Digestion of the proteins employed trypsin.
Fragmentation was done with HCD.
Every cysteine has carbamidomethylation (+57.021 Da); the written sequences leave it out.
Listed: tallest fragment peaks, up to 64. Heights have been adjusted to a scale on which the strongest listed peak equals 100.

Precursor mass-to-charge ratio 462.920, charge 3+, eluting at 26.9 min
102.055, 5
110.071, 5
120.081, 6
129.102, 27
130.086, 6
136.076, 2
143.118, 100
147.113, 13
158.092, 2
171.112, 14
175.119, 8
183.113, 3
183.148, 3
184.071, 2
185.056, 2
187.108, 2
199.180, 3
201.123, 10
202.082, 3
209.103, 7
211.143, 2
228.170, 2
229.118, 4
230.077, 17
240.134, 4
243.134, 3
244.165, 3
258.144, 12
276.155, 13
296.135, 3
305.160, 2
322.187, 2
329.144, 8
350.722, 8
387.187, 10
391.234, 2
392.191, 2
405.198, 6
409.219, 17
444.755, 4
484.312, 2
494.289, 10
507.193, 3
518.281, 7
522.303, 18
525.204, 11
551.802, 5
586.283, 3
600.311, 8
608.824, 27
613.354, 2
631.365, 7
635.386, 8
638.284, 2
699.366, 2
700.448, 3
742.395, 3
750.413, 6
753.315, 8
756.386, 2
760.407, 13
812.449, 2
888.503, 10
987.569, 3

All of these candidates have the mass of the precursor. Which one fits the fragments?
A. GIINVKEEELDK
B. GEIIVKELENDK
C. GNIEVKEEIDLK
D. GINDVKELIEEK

Answer: D
In terms of matched b and y ions, the counts are 3 for A, 1 for B, 2 for C and 14 for D.

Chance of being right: 0.99
Peaks accounted for: 102.055 -> imm E; 129.102 -> y1-H2O+; 130.086 -> y1-NH3+; 143.118 -> a2+; 147.113 -> y1+; 171.112 -> b2+; 202.082 -> int(ND-CO); 228.170 -> int(VK); 230.077 -> int(ND); 243.134 -> int(EL); 258.144 -> y2-H2O+; 276.155 -> y2+; 329.144 -> int(NDV); 387.187 -> y3-H2O+; 405.198 -> y3+; 444.755 -> y7++; 484.312 -> int(KELI); 494.289 -> y8++; 518.281 -> y4+; 551.802 -> y9++; 600.311 -> y10-NH3++; 608.824 -> y10++; 613.354 -> y5-H2O+; 631.365 -> y5+; 742.395 -> y6-H2O+; 756.386 -> b7+; 760.407 -> y6+; 888.503 -> y7+; 987.569 -> y8+